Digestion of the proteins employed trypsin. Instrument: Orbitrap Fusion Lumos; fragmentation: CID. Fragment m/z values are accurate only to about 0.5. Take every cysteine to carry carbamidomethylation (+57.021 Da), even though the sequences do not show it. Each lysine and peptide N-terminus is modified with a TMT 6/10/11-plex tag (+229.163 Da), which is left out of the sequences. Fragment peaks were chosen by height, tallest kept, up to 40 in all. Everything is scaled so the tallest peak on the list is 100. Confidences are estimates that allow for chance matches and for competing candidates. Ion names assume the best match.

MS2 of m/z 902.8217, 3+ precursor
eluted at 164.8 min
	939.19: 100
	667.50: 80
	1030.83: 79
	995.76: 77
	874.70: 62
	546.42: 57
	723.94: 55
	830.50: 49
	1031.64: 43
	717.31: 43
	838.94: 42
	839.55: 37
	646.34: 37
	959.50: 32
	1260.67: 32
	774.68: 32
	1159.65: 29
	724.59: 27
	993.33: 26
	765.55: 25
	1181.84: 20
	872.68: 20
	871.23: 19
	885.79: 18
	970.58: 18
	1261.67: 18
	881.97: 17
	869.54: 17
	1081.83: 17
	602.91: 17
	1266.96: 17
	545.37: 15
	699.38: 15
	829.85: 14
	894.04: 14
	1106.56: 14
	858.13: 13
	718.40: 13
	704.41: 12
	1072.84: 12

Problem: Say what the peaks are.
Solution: 545.37 y5; 546.42 b7++; 602.91 b8++; 646.34 y6; 667.50 b9++; 699.38 y7-H2O; 717.31 y7; 718.40 y7 13C; 723.94 b10++; 765.55 b11-H2O++; 774.68 b11++; 830.50 y8; 838.94 b12++; 874.70 b13++; 939.19 b14++; 959.50 y9; 995.76 b15++; 1072.84 b17-H2O++; 1081.83 b17++; 1159.65 y11; 1181.84 b19++; 1260.67 y12; 1261.67 y12 13C; 1266.96 b21++

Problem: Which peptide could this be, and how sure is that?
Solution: KGSASSDLELTEAELATAEAVR (confident)

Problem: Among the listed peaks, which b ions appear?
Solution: b7, b8, b9, b10, b11, b12, b13, b14, b15, b17, b19 and b21.